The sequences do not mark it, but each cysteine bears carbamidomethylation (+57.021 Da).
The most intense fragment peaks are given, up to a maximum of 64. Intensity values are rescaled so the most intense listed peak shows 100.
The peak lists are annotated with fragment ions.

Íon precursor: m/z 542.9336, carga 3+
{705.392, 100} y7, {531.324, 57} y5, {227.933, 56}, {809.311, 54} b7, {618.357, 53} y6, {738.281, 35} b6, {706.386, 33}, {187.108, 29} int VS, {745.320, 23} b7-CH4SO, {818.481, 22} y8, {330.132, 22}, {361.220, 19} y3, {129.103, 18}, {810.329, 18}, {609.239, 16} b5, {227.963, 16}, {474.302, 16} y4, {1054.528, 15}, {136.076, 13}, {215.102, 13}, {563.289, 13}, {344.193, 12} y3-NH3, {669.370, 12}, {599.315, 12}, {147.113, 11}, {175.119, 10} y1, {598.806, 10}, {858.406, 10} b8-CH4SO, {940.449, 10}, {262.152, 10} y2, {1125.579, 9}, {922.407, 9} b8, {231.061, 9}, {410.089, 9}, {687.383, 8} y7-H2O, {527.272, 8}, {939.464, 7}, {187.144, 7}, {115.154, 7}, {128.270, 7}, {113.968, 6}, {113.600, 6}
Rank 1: KM[Oxidation]M[Oxidation]ADEALSSGLVSR
ID confidence: 0.99
Other contenders: none in contention
Modified residues: oxidation on M2 and oxidation on M3
Chemical formula: C65H115N19O25S2
Mass error: +2.3 ppm
Share of listed intensity explained: 58%
Observed mass: 1625.779 Da

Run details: The study covers Mus musculus and Heterocephalus glaber. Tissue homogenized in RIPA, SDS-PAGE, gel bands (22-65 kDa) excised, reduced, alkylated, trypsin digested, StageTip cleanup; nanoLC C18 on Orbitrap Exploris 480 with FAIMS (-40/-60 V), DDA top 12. The sample: extract: in-gel tryptic digest. Digestion of the proteins employed trypsin. Run on Orbitrap Exploris 480, fragmented with HCD.